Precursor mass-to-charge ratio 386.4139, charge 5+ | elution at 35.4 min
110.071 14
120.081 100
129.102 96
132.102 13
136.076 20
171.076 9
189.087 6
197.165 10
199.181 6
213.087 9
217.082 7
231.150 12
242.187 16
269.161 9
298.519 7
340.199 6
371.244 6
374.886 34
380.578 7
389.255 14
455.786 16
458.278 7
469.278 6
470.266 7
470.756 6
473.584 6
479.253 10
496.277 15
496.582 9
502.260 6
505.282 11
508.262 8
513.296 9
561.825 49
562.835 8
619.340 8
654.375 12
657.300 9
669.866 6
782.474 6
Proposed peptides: {"KIFSNTDPDKKWKAHL": 0.99}
Mods: none | Chemical formula: C89H138N24O24 | Monoisotopic mass: 1927.0316 Da | Cleavages seen: 12 of 15 | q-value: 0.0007 | Source protein: Endoribonuclease LACTB2 (LACTB2, Q53H82) | Precursor neutral mass: 1927.033 Da | Order not shown by the fragments: K1-I2, S4-N5, W12-K13
Fragment ions:
mz,ion
110.07,imm. H
120.08,imm. F
132.10,y1
189.09,internal TD-CO
213.09,internal DP
217.08,internal TD
242.19,b2
269.16,y2
340.20,y3
371.24,b3-H2O
374.89,y9+++
389.26,b3
455.79,y7++
458.28,b4-H2O
469.28,internal PDKK
513.30,y8++
561.83,y9++
619.34,y10++
654.38,y5
669.87,y11++
782.47,y6

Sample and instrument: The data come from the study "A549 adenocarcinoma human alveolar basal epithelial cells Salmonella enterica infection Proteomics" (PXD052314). Species listed for the study: Escherichia coli and Homo sapiens. The sample: strain: A549; material: cells. No protease was used to prepare these peptides. The peptide ions were fragmented by HCD; the mass spectrometer was Orbitrap Exploris 480.